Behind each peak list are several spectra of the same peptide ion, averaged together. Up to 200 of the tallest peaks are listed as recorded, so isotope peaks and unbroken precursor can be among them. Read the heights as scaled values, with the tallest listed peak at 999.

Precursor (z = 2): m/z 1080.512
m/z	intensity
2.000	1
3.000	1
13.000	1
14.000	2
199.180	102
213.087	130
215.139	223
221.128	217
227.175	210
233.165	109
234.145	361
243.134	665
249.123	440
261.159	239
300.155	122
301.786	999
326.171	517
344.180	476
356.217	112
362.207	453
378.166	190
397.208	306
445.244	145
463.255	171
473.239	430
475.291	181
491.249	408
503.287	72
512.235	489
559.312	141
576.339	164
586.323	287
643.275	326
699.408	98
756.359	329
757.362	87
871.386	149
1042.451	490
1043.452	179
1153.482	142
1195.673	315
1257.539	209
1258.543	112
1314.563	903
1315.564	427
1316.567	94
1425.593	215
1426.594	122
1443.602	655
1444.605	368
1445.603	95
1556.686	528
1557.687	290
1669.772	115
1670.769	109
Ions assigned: 234.15 y2 +SK, 397.21 y3 +Y, 512.24 y4 +D, 643.28 y5 +M, 756.36 y6 +L, 871.39 y7 +D, 1042.45 y9 +GN, 1257.54 y11 +SQ, 1314.56 y12 +G, 1443.60 y13 +E, 1556.69 y14 +L, 1669.77 y15 +L, 243.13 b2 +LE, 344.18 b3 +T, 491.25 b4 +F, 1153.48 y10-NH3, 1425.59 y13-H2O, 326.17 b3-H2O, 473.24 b4-H2O, 586.32 b5-H2O, 699.41 b6-H2O, 215.14 a2, 463.26 a4, 199.18 int(LL-CO), 221.13 int(TF-CO), 227.18 int(LL), 233.17 int(FL-CO), 249.12 int(TF), 261.16 int(FL), 300.16 int(LEG), 356.22 int(LLE), 362.21 int(TFL), 378.17 int(ETF), 475.29 int(TFLL), 503.29 int(FLLE), 757.36 y6 M+1, 1043.45 y9 M+1, 1258.54 y11 M+1, 1315.56 y12 M+1, 1316.57 y12 M+2, 1426.59 y13-H2O M+1, 1444.61 y13 M+1, 1445.60 y13 M+2, 1557.69 y14 M+1, 1670.77 y15 M+1
Assignment: LETFLLEGSQGNDLMDYSK (confident)
Formula: C94H146N22O34S; Theoretical neutral mass: 2159.0093 Da; Explained intensity: 87%; Backbone bonds with an ion: 14 of 18

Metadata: Source organism: Escherichia coli. Fragmentation type: HCD.